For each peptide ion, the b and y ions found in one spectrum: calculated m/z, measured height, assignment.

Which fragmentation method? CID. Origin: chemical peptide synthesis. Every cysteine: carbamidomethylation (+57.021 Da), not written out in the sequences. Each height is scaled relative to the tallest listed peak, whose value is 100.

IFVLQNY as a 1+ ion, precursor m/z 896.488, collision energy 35
261.160 , 9 = b2
296.124 , 9 = y2
360.228 , 46 = b3
424.183 , 42 = y3
473.312 , 33 = b4
537.267 , 52 = y4
601.371 , 100 = b5
636.335 , 37 = y5
715.414 , 95 = b6
783.404 , 3 = y6

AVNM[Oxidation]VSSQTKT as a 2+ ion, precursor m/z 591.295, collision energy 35
171.113 , 1 = b2
248.160 , 6 = y2
285.156 , 3 = b3
349.208 , 6 = y3
432.191 , 11 = b4
477.267 , 6 = y4
506.242 , 29 = y9^2
531.260 , 100 = b5
555.777 , 5 = y10^2
564.299 , 25 = y5
618.292 , 11 = b6
651.331 , 24 = y6
705.324 , 5 = b7
750.399 , 11 = y7
833.382 , 6 = b8
897.435 , 3 = y8
934.430 , 17 = b9
1011.478 , 7 = y9
1062.525 , 1 = b10

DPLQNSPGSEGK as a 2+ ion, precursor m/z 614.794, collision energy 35
204.134 , 7 = y2
213.087 , 5 = b2
326.171 , 28 = b3
333.177 , 5 = y3
420.209 , 4 = y4
452.212 , 3 = y9^2
454.230 , 34 = b4
477.230 , 4 = y5
508.754 , 31 = y10^2
557.280 , 31 = y11^2
568.273 , 23 = b5
574.283 , 60 = y6
655.305 , 28 = b6
661.315 , 43 = y7
775.358 , 100 = y8
809.379 , 2 = b8
896.411 , 4 = b9
903.417 , 52 = y9
1016.501 , 11 = y10
1025.453 , 10 = b10
1082.475 , 2 = b11

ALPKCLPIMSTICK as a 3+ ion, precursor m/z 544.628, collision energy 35
185.128 , 9 = b2
261.141 , 2 = y4^2
304.657 , 1 = y5^2
307.143 , 3 = y2
342.199 , 3 = b6^2
370.177 , 18 = y6^2
390.725 , 29 = b7^2
420.228 , 14 = y3
426.720 , 1 = y7^2
447.267 , 47 = b8^2
475.246 , 24 = y8^2
512.788 , 28 = b9^2
521.275 , 12 = y4
531.788 , 2 = y9^2
556.304 , 5 = b10^2
570.307 , 2 = b5
606.828 , 4 = b11^2
608.307 , 36 = y5
663.370 , 2 = b12^2
675.851 , 6 = y11^2
683.391 , 17 = b6
724.377 , 100 = y12^2
739.348 , 51 = y6
743.385 , 21 = b13^2
780.444 , 2 = b7
852.432 , 4 = y7
893.528 , 17 = b8
949.485 , 2 = y8
1024.568 , 1 = b9

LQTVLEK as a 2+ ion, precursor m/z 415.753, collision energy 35
147.113 , 2 = y1
242.150 , 34 = b2
276.155 , 2 = y2
343.198 , 2 = b3
359.211 , 2 = y6^2
389.239 , 7 = y3
488.308 , 5 = y4
589.356 , 100 = y5
684.393 , 4 = b6
717.414 , 8 = y6

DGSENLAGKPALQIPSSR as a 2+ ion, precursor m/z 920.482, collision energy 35
446.236 , 19 = y4
484.780 , 2 = y9^2
485.235 , 4 = b10^2
503.173 , 2 = b5
520.754 , 1 = b11^2
559.320 , 11 = y5
616.257 , 10 = b6
641.325 , 1 = b13^2
669.399 , 8 = y13^2
687.294 , 15 = b7
726.420 , 16 = y14^2
744.316 , 3 = b8
789.910 , 2 = b16^2
800.462 , 4 = y7
834.457 , 2 = y16^2
862.968 , 37 = y17^2
871.500 , 2 = y8
872.411 , 10 = b9
968.552 , 100 = y9
969.464 , 72 = b10
1040.501 , 2 = b11
1096.647 , 6 = y10
1153.669 , 29 = y11
1224.706 , 20 = y12
1281.643 , 5 = b13
1337.790 , 2 = y13
1394.727 , 11 = b14
1580.875 , 1 = y15

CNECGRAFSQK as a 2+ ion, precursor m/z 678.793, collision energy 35
275.081 , 19 = b2
362.203 , 38 = y3
368.709 , 6 = y6^2
389.142 , 3 = b6^2
404.123 , 32 = b3
424.661 , 6 = b7^2
477.235 , 14 = y8^2
498.195 , 11 = b8^2
509.272 , 22 = y4
541.711 , 26 = b9^2
564.154 , 8 = b4
580.309 , 21 = y5
598.777 , 29 = y10^2
605.740 , 25 = b10^2
621.176 , 17 = b5
736.410 , 8 = y6
777.277 , 38 = b6
793.432 , 29 = y7
848.314 , 33 = b7
953.462 , 69 = y8
995.382 , 100 = b8
1082.414 , 81 = b9
1196.548 , 1 = y10
1210.473 , 82 = b10

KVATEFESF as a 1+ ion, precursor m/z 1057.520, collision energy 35
382.161 , 5 = y3
529.298 , 23 = b5
658.272 , 10 = y5
676.366 , 33 = b6
759.320 , 14 = y6
805.409 , 100 = b7
830.357 , 10 = y7
892.441 , 80 = b8
929.425 , 8 = y8

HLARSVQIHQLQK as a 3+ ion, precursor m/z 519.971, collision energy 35
239.648 , 5 = b4^2
251.150 , 20 = b2
258.661 , 9 = y4^2
275.171 , 7 = y2
283.164 , 3 = b5^2
322.187 , 1 = b3
327.190 , 7 = y5^2
332.698 , 3 = b6^2
383.732 , 5 = y6^2
388.255 , 8 = y3
396.727 , 16 = b7^2
447.761 , 7 = y7^2
453.269 , 13 = b8^2
478.288 , 12 = b4
497.296 , 14 = y8^2
540.812 , 3 = y9^2
565.320 , 3 = b5
585.828 , 51 = b10^2
618.862 , 7 = y10^2
642.370 , 49 = b11^2
653.373 , 14 = y5
654.381 , 100 = y11^2
664.389 , 16 = b6
706.399 , 64 = b12^2
710.923 , 63 = y12^2
766.457 , 11 = y6
792.448 , 9 = b7
894.516 , 3 = y7
905.532 , 9 = b8
1042.590 , 4 = b9